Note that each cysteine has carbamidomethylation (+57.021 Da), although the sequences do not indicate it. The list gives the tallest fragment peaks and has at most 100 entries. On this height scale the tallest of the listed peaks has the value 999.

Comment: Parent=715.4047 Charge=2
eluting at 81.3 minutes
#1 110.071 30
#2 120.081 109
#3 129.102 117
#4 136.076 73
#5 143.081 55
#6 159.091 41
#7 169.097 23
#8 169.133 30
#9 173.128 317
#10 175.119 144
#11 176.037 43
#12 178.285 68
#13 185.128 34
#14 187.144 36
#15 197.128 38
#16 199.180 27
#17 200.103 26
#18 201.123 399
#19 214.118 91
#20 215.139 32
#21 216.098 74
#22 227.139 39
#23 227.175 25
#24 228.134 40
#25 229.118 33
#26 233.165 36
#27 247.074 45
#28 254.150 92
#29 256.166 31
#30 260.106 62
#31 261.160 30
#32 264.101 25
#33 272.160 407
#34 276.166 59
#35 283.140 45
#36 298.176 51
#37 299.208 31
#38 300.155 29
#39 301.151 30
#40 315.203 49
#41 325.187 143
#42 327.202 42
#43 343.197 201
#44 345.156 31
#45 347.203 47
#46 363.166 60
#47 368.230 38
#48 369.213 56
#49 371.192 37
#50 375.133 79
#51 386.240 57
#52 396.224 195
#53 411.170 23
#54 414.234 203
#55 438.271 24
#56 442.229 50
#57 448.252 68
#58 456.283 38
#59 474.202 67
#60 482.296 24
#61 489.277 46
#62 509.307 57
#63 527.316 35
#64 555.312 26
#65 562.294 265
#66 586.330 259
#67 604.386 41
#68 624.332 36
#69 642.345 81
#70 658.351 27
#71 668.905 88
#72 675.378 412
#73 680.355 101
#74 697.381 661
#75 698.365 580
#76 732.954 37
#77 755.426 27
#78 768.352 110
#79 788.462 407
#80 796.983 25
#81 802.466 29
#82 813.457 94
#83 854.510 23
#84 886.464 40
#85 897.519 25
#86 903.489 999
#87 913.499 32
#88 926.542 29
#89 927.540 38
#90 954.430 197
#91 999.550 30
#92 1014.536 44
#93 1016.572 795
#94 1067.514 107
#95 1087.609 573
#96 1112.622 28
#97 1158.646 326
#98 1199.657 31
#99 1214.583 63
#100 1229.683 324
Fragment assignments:
y(1) +R 175.119
y(2) +T 276.166
y(3) +A 347.203
y(4) +T 448.252
y(5) +N 562.294
y(6) +L 675.378
y(7) +I 788.462
y(8) +D 903.489
y(9) +L 1016.572
y(10) +A 1087.609
y(11) +A 1158.646
y(12) +A 1229.683
b(2) +SL 201.123
b(3) +A 272.160
b(4) +A 343.197
b(5) +A 414.234
b(6) +L 527.316
b(7) +D 642.345
b(8) +I 755.426
y(6)-NH3 658.351
y(8)-NH3 886.464
y(9)-NH3 999.550
b(3)-H2O 254.150
b(4)-H2O 325.187
b(5)-H2O 396.224
b(6)-H2O 509.307
b(7)-H2O 624.332
a(2) 173.128
a(4) 315.203
a(5) 386.240
internal-AA 143.081
internal-LA 185.128
internal-IL-CO 199.180
internal-AAA 214.118
internal-NT 216.098
internal-IL 227.175
internal-LN 228.134
internal-LD 229.118
internal-LAA 256.166
internal-ALD 300.155
internal-LAAA 327.202
internal-AALD 371.192
Ranked matches:
#1 SLAAALDILNTATR | near certain
PTMs: none
Monoisotopic mass: 1428.7936 Da
Explained intensity: 63%
Cleavages seen: 12 of 13
Observed mass: 1428.795 Da
Order not fixed by the main ion series: S1-L2

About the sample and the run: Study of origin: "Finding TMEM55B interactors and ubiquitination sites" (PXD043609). The sample material stems from Homo sapiens. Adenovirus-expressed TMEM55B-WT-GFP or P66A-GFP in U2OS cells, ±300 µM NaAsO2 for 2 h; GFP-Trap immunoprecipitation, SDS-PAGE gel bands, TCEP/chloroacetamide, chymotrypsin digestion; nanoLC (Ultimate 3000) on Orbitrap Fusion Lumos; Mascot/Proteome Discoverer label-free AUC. Fragmentation: HCD; instrument: Orbitrap Fusion Lumos.